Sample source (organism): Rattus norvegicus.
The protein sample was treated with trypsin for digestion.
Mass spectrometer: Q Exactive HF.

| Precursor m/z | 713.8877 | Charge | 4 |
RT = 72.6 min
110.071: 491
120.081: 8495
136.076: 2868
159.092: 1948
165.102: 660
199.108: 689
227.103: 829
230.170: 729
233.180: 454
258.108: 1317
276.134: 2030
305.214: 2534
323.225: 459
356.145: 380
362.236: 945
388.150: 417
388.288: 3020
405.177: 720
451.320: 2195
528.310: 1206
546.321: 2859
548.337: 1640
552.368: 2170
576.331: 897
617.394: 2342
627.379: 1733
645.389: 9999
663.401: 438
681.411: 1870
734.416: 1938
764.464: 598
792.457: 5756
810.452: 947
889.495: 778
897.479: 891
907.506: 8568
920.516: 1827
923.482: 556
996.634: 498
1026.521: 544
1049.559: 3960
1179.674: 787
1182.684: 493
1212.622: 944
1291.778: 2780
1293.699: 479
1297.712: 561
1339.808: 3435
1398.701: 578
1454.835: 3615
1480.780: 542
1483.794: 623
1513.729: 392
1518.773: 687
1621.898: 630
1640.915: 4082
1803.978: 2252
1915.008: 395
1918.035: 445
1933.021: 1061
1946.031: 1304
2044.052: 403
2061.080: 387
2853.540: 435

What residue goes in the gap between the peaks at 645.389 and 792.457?
The distance between the peaks is 147.068, which fits the residue mass of phenylalanine (F), 147.068.

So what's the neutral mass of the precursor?
2851.522 Da; that is (m/z − 1.00728) times 4.

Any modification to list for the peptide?
The answer is yes: a TMTpro tag on the N-terminus, a TMTpro tag on K11 and a TMTpro tag on K16.

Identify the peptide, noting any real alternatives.
[TMTpro]-GPSVFQEYWDK[TMTpro]PEETK[TMTpro] (confidence 99%)

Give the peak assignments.
imm. F: 120.081
imm. Y: 136.076
imm. W: 159.092
int PE-CO: 199.108
int PE: 227.103
int QE: 258.108
int FQ: 276.134
cleaved tag: 305.214
int PEE: 356.145
b1: 362.236
int FQE: 405.177
y1: 451.320
b3-H2O: 528.310
b3: 546.321
int DK[TMTpro]: 548.337
y2: 552.368
a4: 617.394
b4-H2O: 627.379
b4: 645.389
y3-H2O: 663.401
y3: 681.411
int WDK[TMTpro]: 734.416
a5: 764.464
b5: 792.457
y4: 810.452
y5-H2O: 889.495
int YWDK[TMTpro]: 897.479
y5: 907.506
b6: 920.516
b7: 1049.559
b8: 1212.622
y6: 1339.808
b9: 1398.701
y7: 1454.835
b10: 1513.729
y8: 1640.915
y9: 1803.978
y10-H2O: 1915.008
a11: 1918.035
y10: 1933.021
b11: 1946.031
y11-NH3: 2044.052
y11: 2061.080

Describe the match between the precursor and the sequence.
Calc. m/z 713.8876, error +0.1 ppm.

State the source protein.
Acyl-CoA synthetase family member 3 (Acsf3, D3ZUX7), residues 510 to 525.

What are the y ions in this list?
y1, y2, y3, y4, y5, y6, y7, y8, y9, y10 and y11.

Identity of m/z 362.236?
At m/z 362.236: b1, corresponding to the first residue (G), charge 1+.